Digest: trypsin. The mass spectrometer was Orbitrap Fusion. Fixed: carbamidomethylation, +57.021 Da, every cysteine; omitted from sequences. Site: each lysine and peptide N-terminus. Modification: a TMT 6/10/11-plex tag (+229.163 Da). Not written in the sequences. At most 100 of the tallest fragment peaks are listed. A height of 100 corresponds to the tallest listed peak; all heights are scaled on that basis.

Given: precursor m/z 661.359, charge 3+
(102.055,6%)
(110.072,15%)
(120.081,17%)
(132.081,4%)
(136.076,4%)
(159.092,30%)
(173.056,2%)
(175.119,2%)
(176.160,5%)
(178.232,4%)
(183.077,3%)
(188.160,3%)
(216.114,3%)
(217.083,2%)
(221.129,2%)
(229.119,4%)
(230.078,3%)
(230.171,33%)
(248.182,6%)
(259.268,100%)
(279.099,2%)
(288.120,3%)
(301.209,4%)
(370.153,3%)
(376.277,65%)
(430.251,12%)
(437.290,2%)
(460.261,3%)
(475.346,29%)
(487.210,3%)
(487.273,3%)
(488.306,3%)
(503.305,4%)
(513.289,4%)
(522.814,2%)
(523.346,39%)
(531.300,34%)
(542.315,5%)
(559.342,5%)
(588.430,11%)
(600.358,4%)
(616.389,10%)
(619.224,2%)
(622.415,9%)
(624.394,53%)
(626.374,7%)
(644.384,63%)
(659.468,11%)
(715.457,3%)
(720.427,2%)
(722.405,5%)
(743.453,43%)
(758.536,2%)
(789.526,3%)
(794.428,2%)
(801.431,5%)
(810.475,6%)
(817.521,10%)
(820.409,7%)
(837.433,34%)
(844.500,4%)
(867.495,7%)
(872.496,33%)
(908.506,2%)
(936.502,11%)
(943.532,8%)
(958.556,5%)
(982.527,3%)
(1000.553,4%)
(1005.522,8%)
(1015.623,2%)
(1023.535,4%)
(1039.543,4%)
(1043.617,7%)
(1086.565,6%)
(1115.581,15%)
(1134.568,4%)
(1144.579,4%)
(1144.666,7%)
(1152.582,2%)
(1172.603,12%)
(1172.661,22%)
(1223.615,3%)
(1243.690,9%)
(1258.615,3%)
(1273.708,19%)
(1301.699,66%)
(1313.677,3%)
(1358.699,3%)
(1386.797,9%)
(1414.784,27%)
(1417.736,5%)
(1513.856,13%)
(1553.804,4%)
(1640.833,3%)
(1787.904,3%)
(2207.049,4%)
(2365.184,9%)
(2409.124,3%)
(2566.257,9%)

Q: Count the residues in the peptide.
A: The peptide has 14 residues.

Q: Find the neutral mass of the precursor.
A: Evaluating 3 × (m/z − 1.00728) gives 1981.055 Da.

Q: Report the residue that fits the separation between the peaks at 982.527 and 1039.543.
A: The peaks are 57.016 apart, matching glycine (G) with residue mass 57.021.

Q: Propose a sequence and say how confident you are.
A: AETIVEAGDGWTFK [very high, 99%]

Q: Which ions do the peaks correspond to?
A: 376.28 y1, 644.38 b4, 624.39 y3, 743.45 b5, 523.35 y2, 531.30 b3, 230.17 whole tag, 872.50 b6, 159.09 imm(W), 120.08 imm(F), 1115.58 b9, 1172.60 b10, 430.25 b2, 616.39 a4, 943.53 b7, 626.37 b4-H2O, 867.50 y5, 102.06 imm(E), 810.48 y4, 513.29 b3-H2O, 229.12 int(VE), 844.50 a6, 1039.54 y7, 301.21 b1, 503.31 a3, 1000.55 b8, 982.53 y6, 715.46 a5, 230.08 int(GDG), 173.06 int(GD)

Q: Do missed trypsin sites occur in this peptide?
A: Zero missed sites.